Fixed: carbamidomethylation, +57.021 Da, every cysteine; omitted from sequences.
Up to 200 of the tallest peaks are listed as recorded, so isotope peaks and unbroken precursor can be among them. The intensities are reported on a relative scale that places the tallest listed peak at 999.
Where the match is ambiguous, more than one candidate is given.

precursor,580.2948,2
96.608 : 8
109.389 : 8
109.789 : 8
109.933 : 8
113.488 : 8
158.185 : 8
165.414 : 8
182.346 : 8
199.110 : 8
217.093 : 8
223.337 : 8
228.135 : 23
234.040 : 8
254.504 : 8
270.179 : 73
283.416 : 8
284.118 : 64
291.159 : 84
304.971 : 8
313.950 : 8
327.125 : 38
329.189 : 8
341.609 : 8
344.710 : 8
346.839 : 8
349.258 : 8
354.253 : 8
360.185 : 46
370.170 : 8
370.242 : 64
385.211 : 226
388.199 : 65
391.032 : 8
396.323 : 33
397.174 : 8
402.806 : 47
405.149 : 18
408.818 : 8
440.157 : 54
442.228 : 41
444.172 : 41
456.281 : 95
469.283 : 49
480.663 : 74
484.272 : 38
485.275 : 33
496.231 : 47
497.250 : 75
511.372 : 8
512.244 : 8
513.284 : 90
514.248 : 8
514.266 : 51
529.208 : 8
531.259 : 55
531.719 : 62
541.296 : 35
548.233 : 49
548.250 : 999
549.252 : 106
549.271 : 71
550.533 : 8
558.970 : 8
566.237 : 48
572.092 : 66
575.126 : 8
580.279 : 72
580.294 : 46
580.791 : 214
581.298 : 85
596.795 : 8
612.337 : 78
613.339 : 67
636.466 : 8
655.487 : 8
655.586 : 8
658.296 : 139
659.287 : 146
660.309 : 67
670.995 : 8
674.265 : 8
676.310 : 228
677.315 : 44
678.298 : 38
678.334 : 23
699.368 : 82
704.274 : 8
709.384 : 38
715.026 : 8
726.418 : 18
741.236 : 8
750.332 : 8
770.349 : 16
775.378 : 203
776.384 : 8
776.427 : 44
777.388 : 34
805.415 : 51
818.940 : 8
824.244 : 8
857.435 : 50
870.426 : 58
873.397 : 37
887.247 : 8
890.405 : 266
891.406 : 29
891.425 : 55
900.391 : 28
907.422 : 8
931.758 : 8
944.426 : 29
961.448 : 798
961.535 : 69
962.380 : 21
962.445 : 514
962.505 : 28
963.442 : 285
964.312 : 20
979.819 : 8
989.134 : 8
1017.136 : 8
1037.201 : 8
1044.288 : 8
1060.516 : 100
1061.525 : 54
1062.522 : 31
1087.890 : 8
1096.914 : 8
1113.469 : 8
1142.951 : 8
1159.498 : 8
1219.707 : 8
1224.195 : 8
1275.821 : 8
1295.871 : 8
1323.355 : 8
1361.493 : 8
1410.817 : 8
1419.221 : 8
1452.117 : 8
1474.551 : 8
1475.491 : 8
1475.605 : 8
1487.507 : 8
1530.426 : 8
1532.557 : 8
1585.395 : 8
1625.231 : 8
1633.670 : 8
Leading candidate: VVADVQPCSGK [99%]
Bond coverage: 7 of 10; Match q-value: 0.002; Observed mass: 1158.575 Da
Explained peaks: {"548.250": "y5", "961.448": "y9", "962.445": "y9 M+1", "963.442": "y9 M+2", "890.405": "y8", "676.310": "y6", "385.211": "b4", "775.378": "y7", "659.287": "y6-NH3", "658.296": "y6-H2O", "549.252": "y5 M+1", "1060.516": "y10", "456.281": "a5", "612.337": "b6", "270.179": "b3", "388.199": "y7(2+)", "1061.525": "y10 M+1", "580.294": "p(2+)", "677.315": "y6 M+1", "709.384": "b7", "484.272": "b5", "1062.522": "y10 M+2", "891.406": "y8 M+1", "944.426": "y9-NH3", "228.135": "int(VQ)", "776.384": "y7 M+1"}

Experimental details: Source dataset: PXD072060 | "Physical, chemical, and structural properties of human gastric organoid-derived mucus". Organisms in this study: Homo sapiens and Sus scrofa domesticus. Proteins were proteolysed with trypsin. Spectrometer: Bruker Daltonics timsTOF series.